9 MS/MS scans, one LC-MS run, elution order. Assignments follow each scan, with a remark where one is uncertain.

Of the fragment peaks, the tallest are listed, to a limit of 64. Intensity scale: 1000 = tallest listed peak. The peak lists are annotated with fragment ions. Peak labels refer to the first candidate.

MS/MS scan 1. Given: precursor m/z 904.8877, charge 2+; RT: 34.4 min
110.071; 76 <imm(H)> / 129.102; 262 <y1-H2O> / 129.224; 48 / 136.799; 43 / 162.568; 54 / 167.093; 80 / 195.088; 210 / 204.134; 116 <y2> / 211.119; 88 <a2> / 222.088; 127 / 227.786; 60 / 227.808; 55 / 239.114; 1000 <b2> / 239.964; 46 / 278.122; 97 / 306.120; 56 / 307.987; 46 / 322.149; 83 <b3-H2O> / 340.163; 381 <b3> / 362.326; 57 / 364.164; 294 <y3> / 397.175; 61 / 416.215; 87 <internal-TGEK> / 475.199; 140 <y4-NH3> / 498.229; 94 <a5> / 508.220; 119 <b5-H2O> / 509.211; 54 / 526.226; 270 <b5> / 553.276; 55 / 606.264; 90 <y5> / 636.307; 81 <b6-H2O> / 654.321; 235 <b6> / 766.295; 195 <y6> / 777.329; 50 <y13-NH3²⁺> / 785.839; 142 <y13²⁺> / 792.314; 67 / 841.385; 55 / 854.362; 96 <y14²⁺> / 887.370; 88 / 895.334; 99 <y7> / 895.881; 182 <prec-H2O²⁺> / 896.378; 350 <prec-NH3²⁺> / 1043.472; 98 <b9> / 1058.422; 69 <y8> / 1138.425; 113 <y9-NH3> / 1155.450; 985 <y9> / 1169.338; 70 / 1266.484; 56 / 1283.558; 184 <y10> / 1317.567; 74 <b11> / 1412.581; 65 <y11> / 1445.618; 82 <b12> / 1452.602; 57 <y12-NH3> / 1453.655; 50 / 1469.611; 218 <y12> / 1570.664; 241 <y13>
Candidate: THTGEKPYEC(+57.02)NQC(+57.02)GK, secure
Mods: carbamidomethylation on C10 and carbamidomethylation on C13
Theoretical neutral mass: 1807.7618 Da
Explained intensity: 81%
Neutral mass: 1807.761 Da

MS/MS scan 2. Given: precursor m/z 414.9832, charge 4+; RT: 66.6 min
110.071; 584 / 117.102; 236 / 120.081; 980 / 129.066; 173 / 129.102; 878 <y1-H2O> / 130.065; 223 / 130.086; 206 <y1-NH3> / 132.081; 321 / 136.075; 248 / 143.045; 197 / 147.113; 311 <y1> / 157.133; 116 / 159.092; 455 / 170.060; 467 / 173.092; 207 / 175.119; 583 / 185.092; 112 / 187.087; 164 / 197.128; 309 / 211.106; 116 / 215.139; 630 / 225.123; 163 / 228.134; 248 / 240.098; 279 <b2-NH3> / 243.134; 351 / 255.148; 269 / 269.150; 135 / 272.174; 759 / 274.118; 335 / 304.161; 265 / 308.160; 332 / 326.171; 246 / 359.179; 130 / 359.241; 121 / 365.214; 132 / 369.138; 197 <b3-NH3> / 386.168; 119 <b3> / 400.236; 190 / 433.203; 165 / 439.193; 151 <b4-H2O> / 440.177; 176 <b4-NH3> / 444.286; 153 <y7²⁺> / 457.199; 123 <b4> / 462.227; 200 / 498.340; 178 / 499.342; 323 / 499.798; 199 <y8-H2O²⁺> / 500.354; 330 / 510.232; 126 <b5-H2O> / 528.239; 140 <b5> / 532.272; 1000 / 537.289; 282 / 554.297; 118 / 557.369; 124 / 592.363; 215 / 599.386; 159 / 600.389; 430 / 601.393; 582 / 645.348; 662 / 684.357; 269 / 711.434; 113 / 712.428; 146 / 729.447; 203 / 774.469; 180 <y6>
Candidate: QQEAALELEELKKK, probable
Mods: none
Theoretical neutral mass: 1655.9094 Da
Explained intensity: 17%
Source protein: Caldesmon 1 (Cald1, E9QA15)
Neutral mass: 1655.904 Da

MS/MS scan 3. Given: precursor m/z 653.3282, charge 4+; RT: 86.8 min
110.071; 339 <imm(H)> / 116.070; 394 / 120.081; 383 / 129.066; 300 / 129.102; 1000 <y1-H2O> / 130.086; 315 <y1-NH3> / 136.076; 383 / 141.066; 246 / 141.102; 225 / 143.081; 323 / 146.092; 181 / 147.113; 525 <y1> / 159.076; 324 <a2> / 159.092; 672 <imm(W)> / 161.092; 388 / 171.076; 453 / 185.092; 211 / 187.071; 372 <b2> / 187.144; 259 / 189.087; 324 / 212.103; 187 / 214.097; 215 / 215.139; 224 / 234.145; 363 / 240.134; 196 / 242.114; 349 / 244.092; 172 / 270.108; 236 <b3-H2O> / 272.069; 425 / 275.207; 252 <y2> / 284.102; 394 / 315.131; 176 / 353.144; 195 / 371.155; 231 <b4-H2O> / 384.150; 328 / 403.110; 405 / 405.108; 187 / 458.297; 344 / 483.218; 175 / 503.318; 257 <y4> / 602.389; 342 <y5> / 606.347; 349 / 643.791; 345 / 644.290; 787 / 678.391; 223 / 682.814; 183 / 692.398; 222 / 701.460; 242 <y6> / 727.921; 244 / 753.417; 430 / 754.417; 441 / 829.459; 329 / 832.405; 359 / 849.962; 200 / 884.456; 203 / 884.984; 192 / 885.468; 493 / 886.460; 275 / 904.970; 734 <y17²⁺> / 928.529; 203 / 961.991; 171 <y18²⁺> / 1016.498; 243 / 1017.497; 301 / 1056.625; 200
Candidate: GETTLWNPGC(+57.02)DHAGIATQVVVEKK, probable
Mods: carbamidomethylation on C10
Theoretical neutral mass: 2609.2908 Da
Explained intensity: 29%
Source protein: Valine--tRNA ligase (Vars1, Q9Z1Q9)
Neutral mass: 2609.284 Da

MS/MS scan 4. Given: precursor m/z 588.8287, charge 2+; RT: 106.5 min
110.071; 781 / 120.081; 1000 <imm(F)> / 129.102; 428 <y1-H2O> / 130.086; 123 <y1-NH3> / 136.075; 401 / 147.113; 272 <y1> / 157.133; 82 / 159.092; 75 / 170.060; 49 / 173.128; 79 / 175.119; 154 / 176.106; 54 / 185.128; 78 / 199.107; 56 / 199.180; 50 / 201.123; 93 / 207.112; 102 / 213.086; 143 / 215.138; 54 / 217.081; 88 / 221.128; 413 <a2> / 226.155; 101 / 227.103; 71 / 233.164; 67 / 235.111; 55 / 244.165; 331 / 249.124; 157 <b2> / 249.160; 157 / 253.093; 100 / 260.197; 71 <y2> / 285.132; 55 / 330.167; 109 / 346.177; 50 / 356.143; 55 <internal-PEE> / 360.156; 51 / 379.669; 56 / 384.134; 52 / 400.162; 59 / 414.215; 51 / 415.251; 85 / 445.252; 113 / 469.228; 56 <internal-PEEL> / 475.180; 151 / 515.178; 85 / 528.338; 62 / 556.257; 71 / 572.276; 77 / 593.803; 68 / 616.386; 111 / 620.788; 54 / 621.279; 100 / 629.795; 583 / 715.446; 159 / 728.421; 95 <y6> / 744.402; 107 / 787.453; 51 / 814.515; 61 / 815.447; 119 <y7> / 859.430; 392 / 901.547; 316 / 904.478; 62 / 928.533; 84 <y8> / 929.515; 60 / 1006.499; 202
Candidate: TFISPEELIK, secure
Mods: none
Theoretical neutral mass: 1175.6438 Da
Explained intensity: 30%
Source protein: CRK SH3-binding GNRP (Rapgef1, Q3UHC1)
Neutral mass: 1175.643 Da

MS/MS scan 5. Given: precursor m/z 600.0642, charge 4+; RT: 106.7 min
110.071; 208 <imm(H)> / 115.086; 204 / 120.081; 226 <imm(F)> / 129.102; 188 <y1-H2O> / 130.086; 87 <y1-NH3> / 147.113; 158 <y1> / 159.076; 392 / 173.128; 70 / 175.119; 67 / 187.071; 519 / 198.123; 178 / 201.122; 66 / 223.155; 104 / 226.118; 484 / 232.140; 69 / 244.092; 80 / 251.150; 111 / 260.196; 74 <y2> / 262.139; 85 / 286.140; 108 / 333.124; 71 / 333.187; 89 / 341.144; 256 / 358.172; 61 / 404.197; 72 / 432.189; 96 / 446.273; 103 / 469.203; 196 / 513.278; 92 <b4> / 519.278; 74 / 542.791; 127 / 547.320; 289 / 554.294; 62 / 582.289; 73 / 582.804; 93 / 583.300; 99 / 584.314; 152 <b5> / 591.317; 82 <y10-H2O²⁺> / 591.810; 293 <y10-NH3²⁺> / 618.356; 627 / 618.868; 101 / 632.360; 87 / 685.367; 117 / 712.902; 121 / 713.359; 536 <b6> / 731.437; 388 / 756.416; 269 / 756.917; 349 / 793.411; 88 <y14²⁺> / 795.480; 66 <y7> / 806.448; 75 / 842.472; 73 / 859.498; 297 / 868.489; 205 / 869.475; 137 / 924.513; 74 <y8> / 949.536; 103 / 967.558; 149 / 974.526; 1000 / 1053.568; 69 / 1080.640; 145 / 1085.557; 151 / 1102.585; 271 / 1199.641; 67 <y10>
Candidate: QRVEAEVGESLFQEAHEVVLK, probable
Mods: none
Theoretical neutral mass: 2396.2336 Da
Explained intensity: 21%
Source protein: Glutathione S-transferase theta-3 (Gstt3, Q99L20)
Neutral mass: 2396.228 Da

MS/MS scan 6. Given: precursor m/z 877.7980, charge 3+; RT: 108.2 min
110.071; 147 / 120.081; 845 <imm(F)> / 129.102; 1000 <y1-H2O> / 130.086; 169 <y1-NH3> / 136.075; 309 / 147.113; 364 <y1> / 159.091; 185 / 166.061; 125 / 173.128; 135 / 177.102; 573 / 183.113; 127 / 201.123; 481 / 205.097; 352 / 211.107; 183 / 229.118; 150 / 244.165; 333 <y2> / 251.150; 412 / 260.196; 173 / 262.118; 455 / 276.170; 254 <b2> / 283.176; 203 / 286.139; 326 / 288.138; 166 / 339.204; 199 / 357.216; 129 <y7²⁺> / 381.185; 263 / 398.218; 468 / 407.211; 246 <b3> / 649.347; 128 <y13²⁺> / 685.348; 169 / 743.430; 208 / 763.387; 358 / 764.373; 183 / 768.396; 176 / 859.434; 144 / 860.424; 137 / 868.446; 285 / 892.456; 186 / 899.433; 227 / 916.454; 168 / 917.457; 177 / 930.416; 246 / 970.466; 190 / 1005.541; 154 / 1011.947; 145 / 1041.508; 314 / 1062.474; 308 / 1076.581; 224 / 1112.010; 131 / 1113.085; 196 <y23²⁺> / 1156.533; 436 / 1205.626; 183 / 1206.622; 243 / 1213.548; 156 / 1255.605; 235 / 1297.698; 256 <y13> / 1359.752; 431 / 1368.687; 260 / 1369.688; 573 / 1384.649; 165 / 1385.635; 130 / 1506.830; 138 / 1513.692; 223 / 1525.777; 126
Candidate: FKMPSFGVSAPGKPSLEASLEVGAPK, uncertain
Neutral mass: 2630.372 Da

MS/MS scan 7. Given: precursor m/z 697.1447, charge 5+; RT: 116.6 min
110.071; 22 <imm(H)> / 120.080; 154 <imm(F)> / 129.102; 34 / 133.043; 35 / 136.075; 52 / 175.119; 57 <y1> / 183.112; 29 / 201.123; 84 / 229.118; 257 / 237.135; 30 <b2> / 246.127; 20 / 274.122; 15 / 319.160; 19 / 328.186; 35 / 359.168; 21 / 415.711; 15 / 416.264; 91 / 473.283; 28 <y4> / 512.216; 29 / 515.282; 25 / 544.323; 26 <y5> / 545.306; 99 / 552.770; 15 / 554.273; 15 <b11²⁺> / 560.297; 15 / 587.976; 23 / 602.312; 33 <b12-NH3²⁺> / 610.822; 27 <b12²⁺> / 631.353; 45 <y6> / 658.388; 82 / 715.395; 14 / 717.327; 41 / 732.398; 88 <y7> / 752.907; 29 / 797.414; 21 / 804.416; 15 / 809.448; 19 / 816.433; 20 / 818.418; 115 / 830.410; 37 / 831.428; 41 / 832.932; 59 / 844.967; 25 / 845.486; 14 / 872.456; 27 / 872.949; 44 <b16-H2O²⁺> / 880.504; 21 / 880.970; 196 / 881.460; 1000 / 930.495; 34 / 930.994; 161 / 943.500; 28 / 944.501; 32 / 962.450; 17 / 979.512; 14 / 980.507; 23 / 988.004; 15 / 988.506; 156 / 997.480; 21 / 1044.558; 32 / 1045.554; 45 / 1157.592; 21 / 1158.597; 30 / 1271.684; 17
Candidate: VHLAEKGDGAELIWDKDDPPAMDFVTSAANLR, probable
Mods: none
Theoretical neutral mass: 3480.6984 Da
Explained intensity: 15%
Source protein: SUMO-activating enzyme subunit 2 (Uba2, Q9Z1F9)
Neutral mass: 3480.687 Da
Likely also present: IDVPANRYDLLC(+57.02)LEGLAR, 3+, precursor 696.70. Ions: b2 229.12, b3 328.19, y4 416.26, y5 545.31, y6 658.39, y7 818.42, b10 1157.59

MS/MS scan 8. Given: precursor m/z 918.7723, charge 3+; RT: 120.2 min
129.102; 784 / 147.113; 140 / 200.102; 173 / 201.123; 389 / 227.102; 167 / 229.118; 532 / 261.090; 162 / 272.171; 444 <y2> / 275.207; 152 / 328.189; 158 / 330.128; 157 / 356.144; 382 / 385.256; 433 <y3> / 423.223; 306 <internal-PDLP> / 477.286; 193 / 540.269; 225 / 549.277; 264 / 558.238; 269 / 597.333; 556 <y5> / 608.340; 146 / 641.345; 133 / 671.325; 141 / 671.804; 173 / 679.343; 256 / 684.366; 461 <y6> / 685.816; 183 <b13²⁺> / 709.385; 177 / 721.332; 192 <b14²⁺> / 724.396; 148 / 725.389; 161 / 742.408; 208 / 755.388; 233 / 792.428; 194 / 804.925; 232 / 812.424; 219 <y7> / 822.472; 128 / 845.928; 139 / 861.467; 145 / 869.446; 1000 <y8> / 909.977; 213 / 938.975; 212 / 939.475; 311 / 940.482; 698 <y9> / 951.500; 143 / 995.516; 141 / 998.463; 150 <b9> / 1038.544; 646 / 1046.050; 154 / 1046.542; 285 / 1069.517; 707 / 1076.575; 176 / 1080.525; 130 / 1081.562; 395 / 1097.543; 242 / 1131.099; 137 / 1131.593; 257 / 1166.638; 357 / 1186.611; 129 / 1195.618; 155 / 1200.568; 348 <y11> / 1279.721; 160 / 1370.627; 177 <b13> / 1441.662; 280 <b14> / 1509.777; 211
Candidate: VSDDTVMHLATAEALMEAGQSPDLPR, probable
Mods: none
Theoretical neutral mass: 2753.3000 Da
Explained intensity: 31%
Source protein: ADP-ribosylhydrolase ARH1 (Adprh, P54923)
Neutral mass: 2753.295 Da
Likely also present: QSKPVTTPEEIAQVATISANGDKDIGNIISDAMKK, 4+, precursor 918.23. Ions: y1 147.11, y2 275.21, y4 477.29, y6 679.34, b7 742.41, y7 792.43, y10 1076.58, b10 1097.54

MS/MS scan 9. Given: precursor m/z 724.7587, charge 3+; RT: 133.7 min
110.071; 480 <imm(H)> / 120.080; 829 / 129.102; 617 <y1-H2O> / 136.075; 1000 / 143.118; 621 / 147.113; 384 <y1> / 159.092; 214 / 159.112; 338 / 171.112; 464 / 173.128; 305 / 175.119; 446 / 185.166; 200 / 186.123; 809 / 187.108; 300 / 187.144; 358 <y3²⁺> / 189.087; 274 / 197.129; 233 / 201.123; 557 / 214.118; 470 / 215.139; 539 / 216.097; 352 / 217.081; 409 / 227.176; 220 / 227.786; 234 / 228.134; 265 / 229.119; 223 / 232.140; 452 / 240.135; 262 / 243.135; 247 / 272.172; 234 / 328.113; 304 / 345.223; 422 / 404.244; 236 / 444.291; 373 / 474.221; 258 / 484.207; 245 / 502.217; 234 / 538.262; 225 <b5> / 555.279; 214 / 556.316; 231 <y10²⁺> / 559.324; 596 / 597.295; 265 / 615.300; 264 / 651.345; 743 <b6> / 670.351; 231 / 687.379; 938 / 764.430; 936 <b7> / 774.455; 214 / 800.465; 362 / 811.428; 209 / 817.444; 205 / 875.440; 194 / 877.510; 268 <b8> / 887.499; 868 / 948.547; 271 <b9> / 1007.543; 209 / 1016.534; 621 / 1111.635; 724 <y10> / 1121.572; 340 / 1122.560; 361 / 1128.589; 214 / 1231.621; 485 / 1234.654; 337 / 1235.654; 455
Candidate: THIDAIILALPDDLQGILLK, probable
Mods: none
Theoretical neutral mass: 2171.2566 Da
Explained intensity: 21%
Source protein: Protein DENND6A (Dennd6a, Q8BH65)
Neutral mass: 2171.254 Da

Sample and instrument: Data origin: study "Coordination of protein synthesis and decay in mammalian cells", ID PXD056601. In terms of species, the sample is from Mus musculus. enzyme=trypsin. Acquisition details: instrument Orbitrap Exploris 480, fragmentation HCD.